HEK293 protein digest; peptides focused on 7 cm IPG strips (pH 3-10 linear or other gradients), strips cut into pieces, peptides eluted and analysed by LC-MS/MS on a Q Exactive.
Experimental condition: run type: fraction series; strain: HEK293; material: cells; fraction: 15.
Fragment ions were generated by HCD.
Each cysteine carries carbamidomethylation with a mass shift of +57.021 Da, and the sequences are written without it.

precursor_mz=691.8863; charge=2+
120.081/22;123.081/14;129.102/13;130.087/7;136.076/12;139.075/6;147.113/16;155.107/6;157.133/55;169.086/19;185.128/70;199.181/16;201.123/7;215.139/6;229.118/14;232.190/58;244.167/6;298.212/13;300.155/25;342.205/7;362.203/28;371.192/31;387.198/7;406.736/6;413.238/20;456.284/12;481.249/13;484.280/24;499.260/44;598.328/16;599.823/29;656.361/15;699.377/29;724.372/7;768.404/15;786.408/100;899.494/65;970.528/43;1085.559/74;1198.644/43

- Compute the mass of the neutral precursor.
  Result 1381.758 Da; calc: (m/z − 1.00728) × 2.

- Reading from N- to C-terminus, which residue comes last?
  That is lysine (K).

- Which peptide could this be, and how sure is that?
  ALLDALSTVHSQK
How sure: confident, 99%

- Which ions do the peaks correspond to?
  786.408: y7, 1085.559: y10, 185.128: b2, 899.494: y8, 157.133: a2, 499.260: y4, 970.528: y9, 1198.644: y11, 599.823: y11^2, 699.377: y6, 362.203: y3, 300.155: int LDA, 484.280: b5, 413.238: b4, 598.328: y5, 147.113: y1, 656.361: y12^2, 768.404: y7-H2O, 229.118: int LD, 298.212: b3, 129.102: y1-H2O, 481.249: y4-H2O, 456.284: a5, 130.087: y1-NH3, 201.123: int LS

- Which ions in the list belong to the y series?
  y1, y3, y4, y5, y6, y7, y8, y9, y10, y11 and y12.

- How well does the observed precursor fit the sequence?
  Theoretical m/z 691.8855; mass error +1.1 ppm.

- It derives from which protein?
  Ribosome biogenesis protein BMS1 homolog (BMS1, Q14692), residues 1209 to 1221.